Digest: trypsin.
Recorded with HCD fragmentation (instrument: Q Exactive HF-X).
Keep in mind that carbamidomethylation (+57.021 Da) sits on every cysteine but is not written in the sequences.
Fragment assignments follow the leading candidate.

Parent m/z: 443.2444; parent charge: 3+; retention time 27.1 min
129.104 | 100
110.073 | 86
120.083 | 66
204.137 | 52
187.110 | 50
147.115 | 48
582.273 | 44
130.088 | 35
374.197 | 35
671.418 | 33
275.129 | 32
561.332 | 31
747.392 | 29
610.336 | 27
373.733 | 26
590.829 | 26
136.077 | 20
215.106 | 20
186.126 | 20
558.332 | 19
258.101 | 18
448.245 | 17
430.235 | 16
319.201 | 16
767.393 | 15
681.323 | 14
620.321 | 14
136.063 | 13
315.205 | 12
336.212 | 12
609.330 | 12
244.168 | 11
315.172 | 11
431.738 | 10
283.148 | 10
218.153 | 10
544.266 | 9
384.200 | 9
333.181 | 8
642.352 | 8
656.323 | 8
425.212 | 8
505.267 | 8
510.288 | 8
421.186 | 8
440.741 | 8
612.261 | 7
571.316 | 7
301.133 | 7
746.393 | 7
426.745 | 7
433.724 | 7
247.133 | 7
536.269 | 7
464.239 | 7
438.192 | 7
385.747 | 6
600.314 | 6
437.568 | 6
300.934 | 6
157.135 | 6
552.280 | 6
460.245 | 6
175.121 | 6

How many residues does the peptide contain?
11 amino acid residues.

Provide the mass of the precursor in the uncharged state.
Take the m/z, subtract 1.00728, multiply what remains by 3, and you get 1326.711 Da.

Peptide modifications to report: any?
No modification to report.

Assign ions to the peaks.
Imm-F = 120.083, y1-18 = 129.104, y1-17 = 130.088, Imm-Y = 136.077, y1 = 147.115, y2 = 218.153, a2 = 283.148, y3 = 319.201, y6-18^2 = 336.212, y7^2 = 373.733, b6^2 = 384.200, y4-18 = 430.235, b7-18^2 = 431.738, p-17^3 = 437.568, b7^2 = 440.741, y4 = 448.245, b8^2 = 505.267, y5 = 561.332, b4 = 582.273, y10^2 = 590.829, y6-18 = 671.418, b6 = 767.393

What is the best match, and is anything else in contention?
  FYRDGKLETAK, 99%

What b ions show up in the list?
b4, b6, b7 and b8.

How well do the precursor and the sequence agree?
The m/z should be 443.2383 in theory, so the error is +13.7 ppm.

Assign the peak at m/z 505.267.
The ion observed at m/z 505.267 is b8^2. It represents the first 8 residues (FYRDGKLE), charge 2+.